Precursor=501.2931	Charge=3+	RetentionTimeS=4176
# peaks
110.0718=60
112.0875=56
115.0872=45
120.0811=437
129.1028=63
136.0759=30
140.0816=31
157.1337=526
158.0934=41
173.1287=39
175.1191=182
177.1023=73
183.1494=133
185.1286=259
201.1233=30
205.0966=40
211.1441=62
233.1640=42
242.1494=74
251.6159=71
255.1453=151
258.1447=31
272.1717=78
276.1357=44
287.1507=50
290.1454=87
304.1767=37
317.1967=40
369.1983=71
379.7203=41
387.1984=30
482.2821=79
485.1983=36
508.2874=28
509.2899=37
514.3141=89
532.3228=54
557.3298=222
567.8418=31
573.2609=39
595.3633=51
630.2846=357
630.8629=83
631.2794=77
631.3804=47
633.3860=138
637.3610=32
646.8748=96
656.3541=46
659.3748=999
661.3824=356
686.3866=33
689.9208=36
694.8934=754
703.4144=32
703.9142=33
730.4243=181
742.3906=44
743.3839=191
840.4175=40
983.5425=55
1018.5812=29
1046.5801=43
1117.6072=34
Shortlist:
- LAGFLNRPTFLPR, very strong
Modifications: none
Precursor error: +0.6 ppm
Intensity explained: 62%
Cleavages seen: 9 of 12
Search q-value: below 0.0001
Protein match: Uncharacterized protein (MXAN_2502, Q1D9F2)
Position in protein: 309-321
Identified fragments: 659.3748 is y11++, 694.8934 is y12++, 157.1337 is a2, 120.0811 is F immonium, 185.1286 is b2, 557.3298 is y9++, 175.1191 is y1, 730.4243 is y6, 255.1453 is y2-NH3, 183.1494 is int. LP-CO, 630.8629 is y10++, 272.1717 is y2, 242.1494 is b3, 177.1023 is int. GF-CO, 211.1441 is int. LP, 112.0875 is R-NH3 immonium, 983.5425 is y8-NH3, 532.3228 is y4, 276.1357 is int. AGF, 158.0934 is y1-NH3, 205.0966 is int. GF, 1117.6072 is b10, 686.3866 is y12-NH3++
Probable second peptide in the scan: FRPLFPLGAPDRD (3+, m/z 500.94): 290.1454 is y2, 304.1767 is b2, 514.3141 is b4, 573.2609 is y5, 630.2846 is y6, 661.3824 is b5, 840.4175 is y8

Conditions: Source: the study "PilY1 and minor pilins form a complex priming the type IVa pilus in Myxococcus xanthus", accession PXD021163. The sample originates from Myxococcus xanthus DK 1622. Conditions of this sample: strain: DK1622 derivative. The protease used was trypsin. Instrument | Q Exactive.